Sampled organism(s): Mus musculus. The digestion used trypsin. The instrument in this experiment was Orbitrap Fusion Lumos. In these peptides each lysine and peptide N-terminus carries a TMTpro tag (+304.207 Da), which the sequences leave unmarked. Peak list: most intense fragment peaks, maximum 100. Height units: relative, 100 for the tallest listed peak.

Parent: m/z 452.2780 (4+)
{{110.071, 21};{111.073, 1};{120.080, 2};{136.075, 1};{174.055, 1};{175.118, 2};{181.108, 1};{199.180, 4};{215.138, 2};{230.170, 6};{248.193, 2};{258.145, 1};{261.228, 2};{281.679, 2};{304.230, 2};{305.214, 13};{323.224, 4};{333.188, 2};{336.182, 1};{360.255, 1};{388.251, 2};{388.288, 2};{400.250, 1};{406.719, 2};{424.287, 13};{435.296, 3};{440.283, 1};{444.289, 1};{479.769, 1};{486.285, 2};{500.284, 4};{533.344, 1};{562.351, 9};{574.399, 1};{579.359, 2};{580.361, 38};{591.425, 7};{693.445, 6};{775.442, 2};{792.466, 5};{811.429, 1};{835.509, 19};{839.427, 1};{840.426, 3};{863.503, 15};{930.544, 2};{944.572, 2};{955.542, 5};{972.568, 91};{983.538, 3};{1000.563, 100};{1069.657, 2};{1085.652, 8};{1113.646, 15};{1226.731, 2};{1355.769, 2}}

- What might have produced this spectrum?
  RLW[+31.9898]AHLIEK
Match probability: 0.90

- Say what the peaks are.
  110.07 -> immonium H; 111.07 -> immonium H M+1; 281.68 -> y2-H2O++; 305.21 -> intact tag; 562.35 -> y2-H2O; 574.40 -> b2; 580.36 -> y2; 693.45 -> y3; 775.44 -> b3-NH3; 792.47 -> b3; 835.51 -> a4; 863.50 -> b4; 972.57 -> a5; 983.54 -> b5-NH3; 1000.56 -> b5; 1085.65 -> a6; 1113.65 -> b6; 1226.73 -> b7; 1355.77 -> b8

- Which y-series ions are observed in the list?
  y2 and y3.

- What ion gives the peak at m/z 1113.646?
  What appears at m/z 1113.646 is b6, namely the first 6 residues (RLWAHL), charge 1+.

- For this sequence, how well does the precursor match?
  Calculated m/z 452.2775 implies an error of +1.1 ppm.